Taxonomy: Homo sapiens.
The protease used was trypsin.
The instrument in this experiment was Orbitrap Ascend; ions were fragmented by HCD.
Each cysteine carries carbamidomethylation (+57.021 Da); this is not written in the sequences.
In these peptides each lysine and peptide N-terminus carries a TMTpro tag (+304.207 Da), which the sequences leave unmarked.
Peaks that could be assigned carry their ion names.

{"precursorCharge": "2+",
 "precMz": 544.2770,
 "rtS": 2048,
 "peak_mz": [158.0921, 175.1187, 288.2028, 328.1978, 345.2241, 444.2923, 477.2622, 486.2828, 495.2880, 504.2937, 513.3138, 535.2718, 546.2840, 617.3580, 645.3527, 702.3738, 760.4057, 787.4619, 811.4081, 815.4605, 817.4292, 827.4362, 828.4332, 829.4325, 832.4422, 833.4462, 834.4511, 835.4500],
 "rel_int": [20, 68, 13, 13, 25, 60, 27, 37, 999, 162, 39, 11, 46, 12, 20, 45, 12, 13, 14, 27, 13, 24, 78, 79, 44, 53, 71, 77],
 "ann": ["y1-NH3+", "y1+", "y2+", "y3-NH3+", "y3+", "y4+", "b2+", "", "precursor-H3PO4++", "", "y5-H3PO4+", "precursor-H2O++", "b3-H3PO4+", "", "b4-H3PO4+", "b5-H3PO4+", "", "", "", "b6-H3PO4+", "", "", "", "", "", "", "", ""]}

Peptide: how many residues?
It contains 7 residues.

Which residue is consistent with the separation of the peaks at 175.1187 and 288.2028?
That is a gap of 113.0841, so it matches leucine or isoleucine (L/I) (residue mass 113.0841).

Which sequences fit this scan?
GDS(ph)VGLR, 0.99